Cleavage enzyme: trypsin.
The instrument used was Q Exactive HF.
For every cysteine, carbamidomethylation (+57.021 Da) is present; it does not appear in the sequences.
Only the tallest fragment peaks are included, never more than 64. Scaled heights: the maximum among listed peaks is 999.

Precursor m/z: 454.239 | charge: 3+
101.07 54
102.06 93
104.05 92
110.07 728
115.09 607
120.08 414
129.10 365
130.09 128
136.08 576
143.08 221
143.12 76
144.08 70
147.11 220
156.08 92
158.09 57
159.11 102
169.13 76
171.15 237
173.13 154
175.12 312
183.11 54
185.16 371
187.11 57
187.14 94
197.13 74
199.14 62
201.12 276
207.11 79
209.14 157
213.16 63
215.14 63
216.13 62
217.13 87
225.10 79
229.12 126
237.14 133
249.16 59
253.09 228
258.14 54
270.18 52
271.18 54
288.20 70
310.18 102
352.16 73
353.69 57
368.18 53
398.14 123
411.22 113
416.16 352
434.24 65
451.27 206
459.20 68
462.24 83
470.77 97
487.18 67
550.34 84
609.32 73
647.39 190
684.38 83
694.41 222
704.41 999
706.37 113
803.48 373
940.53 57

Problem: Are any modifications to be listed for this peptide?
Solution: No modifications to list.

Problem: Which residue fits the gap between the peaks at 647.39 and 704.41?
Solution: Spacing 57.02 -> glycine (G), residue mass 57.02.

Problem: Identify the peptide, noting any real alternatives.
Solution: AAYDHVGPVYLR
Confidence: 0.99
Competing matches: none

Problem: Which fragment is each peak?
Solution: 175.12: y1, 288.20: y2, 451.27: y3, 550.34: y4, 647.39: y5, 704.41: y6, 803.48: y7, 940.53: y8, 470.77: y8^2, 143.08: b2, 158.09: y1-NH3, 271.18: y2-NH3, 434.24: y3-NH3, 115.09: a2, 169.13: int(PV-CO), 197.13: int(PV), 209.14: int(HV-CO), 225.10: int(DH-CO), 237.14: int(HV), 253.09: int(DH), 352.16: int(DHV), 416.16: int(YDH), 110.07: immonium H, 136.08: immonium Y

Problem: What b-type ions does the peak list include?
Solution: b2.

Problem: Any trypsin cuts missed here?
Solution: None.